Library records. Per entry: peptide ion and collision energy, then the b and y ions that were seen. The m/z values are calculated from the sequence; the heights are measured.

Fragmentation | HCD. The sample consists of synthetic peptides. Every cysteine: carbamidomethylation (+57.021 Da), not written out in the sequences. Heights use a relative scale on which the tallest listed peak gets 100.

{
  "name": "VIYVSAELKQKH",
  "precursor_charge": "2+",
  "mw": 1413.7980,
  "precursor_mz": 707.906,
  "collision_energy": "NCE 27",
  "x": [156.077,213.160,284.172,376.223,412.230,427.248,470.764,475.292,520.298,540.325,562.324,601.830,630.372,633.361,653.409,658.372,762.403,782.452,853.489,875.487,940.521,1003.582,1039.589,1131.641,1202.653,1259.736],
  "intensity": [100,54,7,58,9,1,11,11,18,14,4,83,2,3,11,15,9,11,15,4,51,3,20,9,29,29],
  "label": ["y1","b2","y2","b3","y3","y7(2+)","y8(2+)","b4","y9(2+)","y4","b5","y10(2+)","b11(2+)","b6","y5","y11(2+)","b7","y6","y7","b8","y8","b9","y9","b10","y10","b11"]
}

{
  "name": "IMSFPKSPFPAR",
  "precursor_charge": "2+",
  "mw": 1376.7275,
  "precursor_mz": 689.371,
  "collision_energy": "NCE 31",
  "x": [175.119,245.132,332.164,343.209,401.732,450.259,479.232,490.277,523.793,567.309,576.285,587.330,632.829,674.362,791.412,802.457,888.465,899.510,1035.533,1046.578,1133.610,1203.623,1264.651],
  "intensity": [13,29,24,6,3,31,2,2,16,21,1,27,33,34,3,12,2,100,3,9,31,1,3],
  "label": ["y1","b2","b3","y3","y7(2+)","y8(2+)","b4","y4","y9(2+)","y10(2+)","b5","y5","y11(2+)","y6","b7","y7","b8","y8","b9","y9","y10","b11","y11"]
}

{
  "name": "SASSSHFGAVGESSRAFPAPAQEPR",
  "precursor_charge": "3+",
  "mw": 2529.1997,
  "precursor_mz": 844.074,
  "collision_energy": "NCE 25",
  "x": [175.119,246.108,272.172,333.140,433.230,557.231,697.363,707.365,724.332,759.850,761.321,800.397,833.384,849.932,865.453,885.450,913.961,917.429,931.427,987.495,1001.474,1056.025,1099.541,1130.025,1143.057],
  "intensity": [4,4,50,4,5,28,9,20,7,10,4,41,42,28,35,11,100,6,12,82,5,34,7,27,12],
  "label": ["y1","b3","y2","b4","y8(2+)","b6","y6","y13(2+)","b15(2+)","b16(2+)","b8","y15(2+)","b17(2+)","y16(2+)","y8","y17(2+)","y18(2+)","b19(2+)","b10","y19(2+)","b21(2+)","y20(2+)","y21(2+)","b23(2+)","y22(2+)"]
}

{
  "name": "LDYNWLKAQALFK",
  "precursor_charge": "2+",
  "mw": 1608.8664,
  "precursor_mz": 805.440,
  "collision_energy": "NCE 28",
  "x": [147.113,229.118,294.181,392.182,407.265,478.302,506.225,552.832,602.311,606.361,609.853,658.854,677.398,691.385,692.304,732.388,748.898,918.577,933.483,1004.520,1104.656,1132.579,1203.616,1218.699,1316.700,1381.763,1463.768],
  "intensity": [20,10,46,7,11,12,14,8,6,10,20,1,37,100,20,1,20,47,2,7,23,5,10,10,13,3,6],
  "label": ["y1","b2","y2","b3","y3","y4","b4","y9(2+)","b10(2+)","y5","y10(2+)","b11(2+)","y6","y11(2+)","b5","b12(2+)","y12(2+)","y8","b7","b8","y9","b9","b10","y10","b11","y11","b12"]
}

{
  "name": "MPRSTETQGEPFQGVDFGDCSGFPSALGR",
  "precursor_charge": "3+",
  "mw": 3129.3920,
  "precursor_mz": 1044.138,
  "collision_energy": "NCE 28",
  "x": [175.119,232.140,300.677,345.224,416.262,503.294,559.251,573.281,600.346,607.777,685.812,702.324,747.415,773.851,803.372,804.436,823.386,891.468,931.430,954.433,988.452,1007.460,1051.499,1100.492,1117.494,1166.526,1223.547,1361.615,1370.616,1373.606,1485.643,1489.674,1546.695,1584.711,1641.733],
  "intensity": [12,23,4,11,8,6,6,5,84,5,3,11,8,11,8,20,6,23,25,4,13,11,29,6,100,10,39,11,20,6,25,7,4,4,14],
  "label": ["y1","y2","y6(2+)","y3","y4","y5","b10(2+)","b5","y6","b11(2+)","y13(2+)","b6","y7","b14(2+)","b7","y8","b15(2+)","y9","b8","b17(2+)","b9","y19(2+)","y10","y21(2+)","b10","y11","y12","b12","y13","y26(2+)","y14","b13","b14","y15","y16"]
}

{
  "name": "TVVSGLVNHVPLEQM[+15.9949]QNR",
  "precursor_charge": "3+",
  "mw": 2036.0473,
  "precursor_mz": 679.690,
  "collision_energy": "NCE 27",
  "x": [175.119,201.123,289.162,300.192,346.661,387.224,411.182,417.220,444.245,454.253,503.788,516.251,557.329,564.256,565.785,634.314,656.398,691.336,692.314,740.870,797.412,821.357,825.923,869.439,874.954,918.973,934.441,968.507,1006.568,1031.494,1130.562,1267.621,1381.664],
  "intensity": [1,65,1,9,1,2,1,1,1,2,1,8,1,1,1,2,1,7,6,7,4,3,20,58,1,100,2,5,2,37,4,2,1],
  "label": ["y1","b2","y2","b3","y5(2+)","b4","y6(2+)","y3","b5","b9(2+)","b10(2+)","y8(2+)","b6","y4","y9(2+)","y10(2+)","b7","y11(2+)","y5","y12(2+)","y13(2+)","y6","y14(2+)","y15(2+)","b16(2+)","y16(2+)","y7","y17(2+)","b10","y8","y9","y10","y11"]
}

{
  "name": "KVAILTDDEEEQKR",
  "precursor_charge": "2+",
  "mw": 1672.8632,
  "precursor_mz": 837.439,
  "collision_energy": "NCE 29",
  "x": [175.119,228.171,299.208,303.214,412.292,431.272,525.376,560.315,575.255,626.424,631.797,688.339,689.358,723.857,741.451,773.391,818.400,856.477,933.427,985.520,1048.454,1114.563,1149.502,1243.605,1262.586,1375.670,1446.707,1499.759,1545.776],
  "intensity": [22,10,16,4,35,10,25,10,6,7,19,9,10,61,9,19,24,8,28,3,38,3,97,3,100,30,38,4,8],
  "label": ["y1","b2","b3","y2","b4","y3","b5","y4","y9(2+)","b6","y10(2+)","y11(2+)","y5","y12(2+)","b7","y13(2+)","y6","b8","y7","b9","y8","b10","y9","b11","y10","y11","y12","b13","y13"]
}

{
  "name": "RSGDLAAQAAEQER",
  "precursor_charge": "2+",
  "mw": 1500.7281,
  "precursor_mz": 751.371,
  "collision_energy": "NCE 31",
  "x": [175.119,301.162,304.162,416.189,432.220,435.725,471.244,529.273,535.765,561.263,600.310,632.300,671.347,703.337,799.406,831.396,870.443,902.433,941.480,973.470,1070.522,1086.554,1198.581,1201.581,1327.624,1345.634],
  "intensity": [35,2,1,100,23,8,2,7,2,2,9,2,9,7,10,6,9,10,11,11,25,87,3,2,17,13],
  "label": ["y1","b3","y2","b4","y3","b9(2+)","b10(2+)","b5","b11(2+)","y4","b6","y5","b7","y6","b8","y7","b9","y8","b10","y9","b11","y10","b12","y11","b13","y13"]
}

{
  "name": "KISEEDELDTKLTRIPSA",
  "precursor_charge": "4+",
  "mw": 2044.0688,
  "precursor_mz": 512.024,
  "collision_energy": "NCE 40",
  "x": [177.087,242.186,274.140,329.218,387.224,443.279,458.261,493.803,543.325,551.317,587.304,607.859,644.373,672.380,702.330,729.894,757.457,831.373,885.552,986.599,1101.626],
  "intensity": [14,23,59,14,4,18,39,28,19,37,16,22,73,10,30,6,100,12,21,12,7],
  "label": ["y2","b2","y3","b3","y4","y8(2+)","b4","y9(2+)","y5","y10(2+)","b5","y11(2+)","y6","y12(2+)","b6","y13(2+)","y7","b7","y8","y9","y10"]
}

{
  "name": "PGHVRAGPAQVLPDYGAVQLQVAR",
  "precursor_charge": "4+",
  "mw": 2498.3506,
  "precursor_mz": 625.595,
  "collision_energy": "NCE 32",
  "x": [155.081,175.119,237.145,246.156,293.687,345.224,357.716,391.209,395.228,407.251,422.233,465.921,473.283,486.262,520.276,535.796,539.283,547.310,586.367,592.338,640.865,658.852,675.369,698.378,714.426,779.910,808.421,813.494,843.458,843.939,884.531,893.473,941.553,957.503,971.517,1070.585,1104.616,1183.669,1316.696],
  "intensity": [2,17,1,14,3,19,5,2,2,5,2,2,53,62,2,77,5,3,77,81,2,3,3,58,100,9,59,29,3,58,8,7,15,6,6,8,3,26,3],
  "label": ["b2","y1","y4(2+)","y2","y5(2+)","y3","y6(2+)","b4","b12(3+)","y7(2+)","b9(2+)","b14(3+)","y4","b10(2+)","b15(3+)","b11(2+)","b16(3+)","b5","y5","b12(2+)","b13(2+)","y12(2+)","b7","b14(2+)","y6","b15(2+)","b16(2+)","y7","b9","b17(2+)","y8","b18(2+)","y9","b19(2+)","b10","b11","y10","b12","y12"]
}

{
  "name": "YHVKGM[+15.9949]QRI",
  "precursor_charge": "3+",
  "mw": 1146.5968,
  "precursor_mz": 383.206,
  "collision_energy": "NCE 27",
  "x": [282.152,288.203,301.130,374.710,400.198,416.262,424.245,492.774,563.297,620.318,748.413,847.482],
  "intensity": [3,6,86,48,9,18,100,91,4,65,41,5],
  "label": ["y4(2+)","y2","b2","y6(2+)","b3","y3","y7(2+)","y8(2+)","y4","y5","y6","y7"]
}

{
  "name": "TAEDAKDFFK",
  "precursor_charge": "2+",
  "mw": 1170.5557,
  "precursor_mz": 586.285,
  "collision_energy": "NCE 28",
  "x": [147.113,173.092,294.181,302.135,378.208,417.162,435.721,441.250,488.199,500.243,513.232,535.761,556.277,616.294,684.372,731.321,755.409,870.436,878.389,999.478,1025.457,1070.515],
  "intensity": [39,100,16,16,7,13,10,33,6,78,1,76,22,2,19,23,36,65,14,95,15,10],
  "label": ["y1","b2","y2","b3","y6(2+)","b4","y7(2+)","y3","b5","y8(2+)","b9(2+)","y9(2+)","y4","b6","y5","b7","y6","y7","b8","y8","b9","y9"]
}

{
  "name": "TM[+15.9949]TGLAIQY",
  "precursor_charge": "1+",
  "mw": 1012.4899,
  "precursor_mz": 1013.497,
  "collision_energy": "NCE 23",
  "x": [249.090,310.140,350.138,407.159,423.224,494.261,520.244,591.281,607.345,664.366,704.365,765.414,832.423,912.450],
  "intensity": [4,8,2,6,5,6,26,61,4,6,100,21,58,1],
  "label": ["b2","y2","b3","b4","y3","y4","b5","b6","y5","y6","b7","y7","b8","y8"]
}